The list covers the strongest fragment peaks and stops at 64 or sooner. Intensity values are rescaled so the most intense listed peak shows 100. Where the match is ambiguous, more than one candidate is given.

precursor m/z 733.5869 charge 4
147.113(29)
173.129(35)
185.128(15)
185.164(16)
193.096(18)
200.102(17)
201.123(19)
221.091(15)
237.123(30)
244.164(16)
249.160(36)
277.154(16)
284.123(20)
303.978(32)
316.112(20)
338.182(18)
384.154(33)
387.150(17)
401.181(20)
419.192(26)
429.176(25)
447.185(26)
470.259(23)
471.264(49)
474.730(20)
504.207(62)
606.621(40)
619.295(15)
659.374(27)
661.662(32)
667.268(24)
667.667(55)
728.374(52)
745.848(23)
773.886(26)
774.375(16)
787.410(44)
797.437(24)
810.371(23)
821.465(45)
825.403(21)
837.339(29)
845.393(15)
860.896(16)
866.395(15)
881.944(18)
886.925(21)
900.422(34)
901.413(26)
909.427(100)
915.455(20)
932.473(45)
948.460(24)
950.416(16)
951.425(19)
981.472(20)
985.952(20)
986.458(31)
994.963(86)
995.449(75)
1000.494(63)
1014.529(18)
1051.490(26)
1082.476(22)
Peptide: [Gln->pyro-Glu]-QATYGYYLGNPTEFQDTSDHHTFKK [very high]
Modified residues: cyclisation to pyroglutamate on the N-terminus | Elemental formula: C133H183N33O43 | Error: +1.3 ppm | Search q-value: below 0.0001 | Protein match: Reticulocalbin-1 (RCN1, G3N2L2) | Organism: Bos taurus | Order not shown by the fragments: Q1-T3, G9-N10, F14-D19, H20-K24
Fragment assignments:
  909.427 y15^2
  994.963 y17^2
  504.207 b5
  606.621 y15^3
  900.422 y15-H2O^2
  384.154 int YGY
  986.458 y17-H2O^2 13C
  147.113 y1
  419.192 a4
  447.185 b4
  1051.490 y18^2
  429.176 b4-H2O
  667.268 b6
  797.437 y6
  810.371 y13^2
  745.848 y12^2
  981.472 y8-H2O
  284.123 b3
  985.952 y17-H2O^2
  860.896 y14^2

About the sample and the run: This one is from Bos taurus. Experimental condition: material: testes parenchyma. Proteins were cut into peptides with trypsin. Acquired on Q Exactive with HCD.